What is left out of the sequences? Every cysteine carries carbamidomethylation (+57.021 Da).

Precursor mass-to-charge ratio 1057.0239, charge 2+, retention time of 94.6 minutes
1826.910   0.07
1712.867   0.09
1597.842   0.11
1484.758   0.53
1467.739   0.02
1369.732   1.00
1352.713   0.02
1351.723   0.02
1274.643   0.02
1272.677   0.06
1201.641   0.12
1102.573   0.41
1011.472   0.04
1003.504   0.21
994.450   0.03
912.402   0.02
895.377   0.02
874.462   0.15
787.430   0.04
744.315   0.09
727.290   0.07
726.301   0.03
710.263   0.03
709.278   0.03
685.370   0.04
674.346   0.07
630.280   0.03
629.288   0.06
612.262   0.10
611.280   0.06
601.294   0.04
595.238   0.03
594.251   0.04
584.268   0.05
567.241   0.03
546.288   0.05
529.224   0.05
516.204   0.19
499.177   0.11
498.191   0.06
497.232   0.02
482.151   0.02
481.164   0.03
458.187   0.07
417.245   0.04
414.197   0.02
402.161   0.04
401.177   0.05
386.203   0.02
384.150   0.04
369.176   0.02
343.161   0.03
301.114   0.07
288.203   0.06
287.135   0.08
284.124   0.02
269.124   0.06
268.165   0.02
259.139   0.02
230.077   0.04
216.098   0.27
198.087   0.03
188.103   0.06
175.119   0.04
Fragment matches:
m/z 175.119: y_1
m/z 288.203: y_2
m/z 417.245: y_3
m/z 546.288: y_4
m/z 674.346: y_5
m/z 787.430: y_6
m/z 874.462: y_7
m/z 1003.504: y_8
m/z 1102.573: y_9
m/z 1201.641: y_10
m/z 1272.677: y_11
m/z 1369.732: y_12
m/z 685.370: y_12(2+)
m/z 1484.758: y_13
m/z 1597.842: y_14
m/z 1712.867: y_15
m/z 1826.910: y_16
m/z 216.098: b_2
m/z 287.135: b_3
m/z 401.177: b_4
m/z 516.204: b_5
m/z 629.288: b_6
m/z 744.315: b_7
m/z 912.402: b_9
m/z 1011.472: b_10
m/z 1351.723: y_12-18
m/z 1352.713: y_12-17
m/z 1467.739: y_13-17
m/z 198.087: b_2-18
m/z 269.124: b_3-18
m/z 384.150: b_4-17
m/z 498.191: b_5-18
m/z 499.177: b_5-17
m/z 611.280: b_6-18
m/z 612.262: b_6-17
m/z 726.301: b_7-18
m/z 727.290: b_7-17
m/z 895.377: b_9-17
m/z 994.450: b_10-17
m/z 188.103: a_2
m/z 259.139: a_3
m/z 601.294: a_6
m/z 230.077: int(ND)
m/z 268.165: int(PAV)
m/z 284.124: int(DPA)
m/z 301.114: int(AND)
m/z 343.161: int(NDI)
m/z 402.161: int(TAND)
m/z 414.197: int(ANDI)
m/z 458.187: int(NDID)
First choice: NTANDIDPAVVESLQEELR
Match confidence: 0.99
Mods: none | Theoretical neutral mass: 2112.0335 Da | Precursor error: -0.1 ppm | Share of listed intensity explained: 92% | Cleavages seen: 17 of 18 | Neutral mass: 2112.033 Da

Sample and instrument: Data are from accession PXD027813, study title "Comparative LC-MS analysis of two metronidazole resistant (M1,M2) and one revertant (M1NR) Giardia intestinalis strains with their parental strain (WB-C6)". Origin (species): Giardia lamblia ATCC 50803. Conditions of this sample: material: trophozoite cells; medium: TYI-S-33; strain: WB-C6; genotype: parental, metronidazole sensitive. Peptides were produced with trypsin as the protease. MS instrument: Q Exactive Plus | fragmentation: HCD.